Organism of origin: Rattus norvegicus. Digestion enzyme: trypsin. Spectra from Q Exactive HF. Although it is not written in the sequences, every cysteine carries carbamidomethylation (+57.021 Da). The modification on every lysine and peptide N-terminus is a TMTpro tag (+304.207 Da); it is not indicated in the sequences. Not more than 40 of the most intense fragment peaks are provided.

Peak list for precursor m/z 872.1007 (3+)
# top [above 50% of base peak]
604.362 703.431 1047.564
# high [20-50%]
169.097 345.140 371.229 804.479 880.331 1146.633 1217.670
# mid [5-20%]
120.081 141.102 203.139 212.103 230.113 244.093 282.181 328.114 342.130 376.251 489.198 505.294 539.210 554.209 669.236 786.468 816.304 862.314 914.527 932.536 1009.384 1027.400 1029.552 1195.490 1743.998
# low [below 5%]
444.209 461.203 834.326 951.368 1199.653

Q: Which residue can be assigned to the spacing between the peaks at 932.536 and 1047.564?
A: They sit 115.028 apart, and that matches aspartate (D) (residue mass 115.027).

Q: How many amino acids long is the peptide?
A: 22 residues.

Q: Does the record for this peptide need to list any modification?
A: No, none.

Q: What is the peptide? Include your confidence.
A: AEVVTQDVAPNPDDPEDFPALA 0.99

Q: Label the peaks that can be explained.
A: 703.431 = b4; 1047.564 = b7; 604.362 = b3; 1217.670 = b9; 804.479 = b5; 1146.633 = b8; 345.140 = internal-TQD; 169.097 = internal-AP; 371.229 = y4; 539.210 = internal-PNPDD; 669.236 = internal-PDDPED; 328.114 = internal-PDD; 505.294 = b2; 120.081 = imm F; 786.468 = b5-H2O; 342.130 = internal-DPE; 212.103 = internal-PN; 141.102 = internal-AP-CO; 282.181 = internal-PAL; 203.139 = y2; 244.093 = internal-QD; 932.536 = b6; 230.113 = internal-TQ; 489.198 = internal-PEDF; 1029.552 = b7-H2O; 914.527 = b6-H2O; 376.251 = b1; 554.209 = internal-PDDPE; 1199.653 = b9-H2O; 444.209 = internal-VTQD

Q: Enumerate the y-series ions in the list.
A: y2 and y4.